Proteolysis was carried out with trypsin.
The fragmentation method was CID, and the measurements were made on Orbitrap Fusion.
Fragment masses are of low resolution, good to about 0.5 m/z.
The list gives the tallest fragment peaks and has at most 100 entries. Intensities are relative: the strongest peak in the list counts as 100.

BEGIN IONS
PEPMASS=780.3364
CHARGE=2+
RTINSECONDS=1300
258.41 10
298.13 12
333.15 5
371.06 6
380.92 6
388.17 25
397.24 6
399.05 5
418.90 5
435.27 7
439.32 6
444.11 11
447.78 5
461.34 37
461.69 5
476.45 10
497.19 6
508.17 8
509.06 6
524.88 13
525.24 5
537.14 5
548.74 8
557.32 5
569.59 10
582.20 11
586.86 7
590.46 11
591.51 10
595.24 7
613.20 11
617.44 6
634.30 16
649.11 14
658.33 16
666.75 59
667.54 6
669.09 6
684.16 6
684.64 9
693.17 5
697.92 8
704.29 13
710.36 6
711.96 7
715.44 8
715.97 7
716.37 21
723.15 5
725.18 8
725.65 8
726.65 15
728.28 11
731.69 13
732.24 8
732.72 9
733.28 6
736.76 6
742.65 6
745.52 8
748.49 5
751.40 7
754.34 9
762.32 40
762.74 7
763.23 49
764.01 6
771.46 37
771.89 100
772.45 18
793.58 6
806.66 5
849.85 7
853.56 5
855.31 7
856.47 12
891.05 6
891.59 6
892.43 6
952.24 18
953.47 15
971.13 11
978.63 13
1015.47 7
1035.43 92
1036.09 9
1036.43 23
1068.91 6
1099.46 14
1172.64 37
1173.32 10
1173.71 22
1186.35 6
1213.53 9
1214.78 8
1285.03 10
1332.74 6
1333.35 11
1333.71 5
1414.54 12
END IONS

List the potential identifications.
NIC(cam)HGSDSVENAEK
Confidence: very high, 99%
Alternatives: n/a

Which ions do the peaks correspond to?
461.34 (y(4)); 590.46 (y(5)); 891.59 (y(8)); 978.63 (y(9)); 1035.43 (y(10)); 1172.64 (y(11)); 586.86 (y(11)²⁺); 1332.74 (y(12)); 666.75 (y(12)²⁺); 388.17 (b(3)); 525.24 (b(4)); 582.20 (b(5)); 1099.46 (b(10)); 1213.53 (b(11)); 371.06 (b(3)-NH3); 508.17 (b(4)-NH3); 497.19 (a(4)); 771.46 (parent-H2O²⁺)

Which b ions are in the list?
b3, b4, b5, b10 and b11.

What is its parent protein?
Nucleoside diphosphate kinase (AB1Y20_022217, A0AB34JIY9), residues 154 to 167.